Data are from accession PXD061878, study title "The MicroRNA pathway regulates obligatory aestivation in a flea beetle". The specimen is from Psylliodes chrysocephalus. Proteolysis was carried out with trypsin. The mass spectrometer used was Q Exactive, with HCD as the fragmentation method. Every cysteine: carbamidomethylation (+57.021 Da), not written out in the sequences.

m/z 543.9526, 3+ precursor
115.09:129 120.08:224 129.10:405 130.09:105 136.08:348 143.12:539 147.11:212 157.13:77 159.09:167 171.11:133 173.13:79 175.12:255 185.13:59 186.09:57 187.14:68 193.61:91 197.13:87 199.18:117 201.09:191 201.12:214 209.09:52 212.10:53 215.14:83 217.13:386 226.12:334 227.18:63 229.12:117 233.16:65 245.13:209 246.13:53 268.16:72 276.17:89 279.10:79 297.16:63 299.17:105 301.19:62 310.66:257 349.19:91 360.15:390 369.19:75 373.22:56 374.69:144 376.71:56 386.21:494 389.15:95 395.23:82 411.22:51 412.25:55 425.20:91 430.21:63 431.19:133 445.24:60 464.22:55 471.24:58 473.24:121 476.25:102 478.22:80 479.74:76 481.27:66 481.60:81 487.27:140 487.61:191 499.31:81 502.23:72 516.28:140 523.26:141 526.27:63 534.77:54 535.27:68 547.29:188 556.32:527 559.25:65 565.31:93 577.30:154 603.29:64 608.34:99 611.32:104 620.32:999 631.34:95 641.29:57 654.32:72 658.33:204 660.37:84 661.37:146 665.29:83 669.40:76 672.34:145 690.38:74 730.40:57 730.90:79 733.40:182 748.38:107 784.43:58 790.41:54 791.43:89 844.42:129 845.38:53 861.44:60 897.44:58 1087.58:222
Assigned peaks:
620.32,y5
310.66,y5^2
175.12,y1
120.08,imm F
733.40,y6
672.34,b6
523.26,y4
844.42,y7-NH3
299.17,b3
395.23,b4-NH3
654.32,b6-H2O
535.27,y9-H2O^2
603.29,y5-NH3
526.27,b5-NH3
861.44,y7
471.24,y8-NH3^2
897.44,b8
186.09,b2
412.25,b4
Best candidate: QGIIMEPQLPSNFR
Chance of being right: 99%
PTMs: none
Chemical formula: C72H116N20O21S
Bond coverage: 9 of 13
Organism: Psylliodes chrysocephalus
Residues whose order the peaks leave open: Q1-G2, M5-E6, S11-F13